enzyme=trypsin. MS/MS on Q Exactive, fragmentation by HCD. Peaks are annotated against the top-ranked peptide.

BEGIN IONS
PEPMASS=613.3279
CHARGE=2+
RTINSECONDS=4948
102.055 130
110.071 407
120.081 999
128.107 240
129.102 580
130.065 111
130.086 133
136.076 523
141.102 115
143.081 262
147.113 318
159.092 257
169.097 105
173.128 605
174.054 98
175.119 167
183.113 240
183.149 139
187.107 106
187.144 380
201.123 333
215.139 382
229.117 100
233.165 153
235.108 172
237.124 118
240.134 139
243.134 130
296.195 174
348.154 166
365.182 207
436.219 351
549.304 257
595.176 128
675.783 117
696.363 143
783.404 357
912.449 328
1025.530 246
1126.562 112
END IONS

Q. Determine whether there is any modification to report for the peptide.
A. Yes: dioxidation on W9.

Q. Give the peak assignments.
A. {"imm. E": 102.055, "imm. F": 120.081, "y1-H2O": 129.102, "y1-NH3": 130.086, "y1": 147.113, "imm. W": 159.092, "a2": 173.128, "b2-H2O": 183.113, "int(TL-CO)": 187.144, "b2": 201.123, "int(TL)": 215.139, "int(SF)": 235.108, "int(LE)": 243.134, "b3-H2O": 296.195, "y2-NH3": 348.154, "y2": 365.182, "y3": 436.219, "y4": 549.304, "y6": 783.404, "y7": 912.449, "y8": 1025.530}

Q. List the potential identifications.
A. VTLESFLAW[Dioxidation]K - 90%